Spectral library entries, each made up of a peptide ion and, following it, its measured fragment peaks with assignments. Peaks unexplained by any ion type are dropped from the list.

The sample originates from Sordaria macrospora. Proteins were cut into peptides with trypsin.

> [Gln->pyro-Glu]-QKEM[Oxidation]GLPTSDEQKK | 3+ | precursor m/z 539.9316
129.102	35	y1-18
130.086	5	y1-17
143.118	4	internal GL-28
147.113	9	y1
171.112	14	internal GL
199.108	10	internal PT
222.123	4	b2-18
240.134	20	b2
275.208	6	y2
351.168	11	b3-18
369.177	8	b3
385.255	4	y3-18
403.269	8	y3
466.738	20	y8(2+)
509.234	16	b5-64
516.208	5	b4
532.310	14	y4
555.221	9	b5-18
573.234	62	b5
622.321	40	b6-64
647.337	22	y5
668.307	7	b6-18
686.319	59	b6
734.367	61	y6
817.401	7	y7-18
835.416	47	y7
914.458	23	y8-18
932.469	100	y8
Conf.: 0.99

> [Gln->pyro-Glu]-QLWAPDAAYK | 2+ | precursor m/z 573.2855
86.097	2	immonium L/I
129.102	2	y1-18
136.076	1	immonium Y
147.112	6	y1
159.091	90	immonium W
197.127	5	a2
213.085	2	internal PD
225.124	3	b2
230.129	7	internal WA-28
258.125	1	internal WA
284.124	15	internal APD
310.175	12	y2
332.669	5	y6(2+)
355.161	17	internal APDA
381.211	6	y3
383.208	15	a3
393.191	1	b3-18
411.202	49	b3
452.251	18	y4
482.236	5	b4
518.225	8	internal PDAAY
567.277	8	y5
646.324	1	y6-18
664.330	100	y6
735.366	26	y7
Conf.: 0.99

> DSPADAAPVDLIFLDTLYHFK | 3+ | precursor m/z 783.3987
175.071	10	a2
203.066	6	b2
258.109	5	internal ADA
282.108	10	b3-18
284.123	45	internal PAD
294.181	5	y2
312.155	40	internal PVD
355.160	7	internal PADA
425.237	20	internal PVDL
431.240	24	y3
448.198	3	internal YHF
594.304	17	y4
707.384	6	y5
808.426	22	y6
923.463	51	y7
1036.541	37	y8
1165.606	5	y9-18
1166.589	5	y9-17
1183.612	100	y9
1296.683	27	y10
1524.798	7	y12
Conf.: 0.99

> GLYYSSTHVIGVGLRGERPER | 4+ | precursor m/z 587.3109
171.113	8	b2
175.119	16	y1
299.138	23	internal YY-28
327.133	7	internal YY
334.176	10	b3
661.373	5	y12-17(2+)
710.910	4	y13-17(2+)
1225.669	11	y11
1338.759	21	y12
1437.832	13	y13
1574.896	13	y14
1675.943	10	y15
1762.960	8	y16
1831.983	9	y17-18
1849.996	100	y17
1995.040	19	y18-18
2013.057	83	y18
2158.116	4	y19-18
2176.125	55	y19
Conf.: 0.99

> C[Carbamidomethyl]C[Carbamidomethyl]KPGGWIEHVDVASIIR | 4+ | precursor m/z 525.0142
159.091	18	immonium W
175.119	27	y1
267.108	9	internal EH
271.175	11	y2-17
288.203	29	y2
321.067	17	b2
401.286	23	y3
488.318	86	y4
559.358	68	y5
658.424	45	y6
773.451	100	y7
872.518	32	y8
1009.583	22	y9
1088.467	25	b9
1197.520	9	a10
1225.520	40	b10
1251.703	14	y11
1421.598	9	b12-18
1422.589	32	b12-17
1439.616	99	b12
1648.880	21	y15
Conf.: 0.99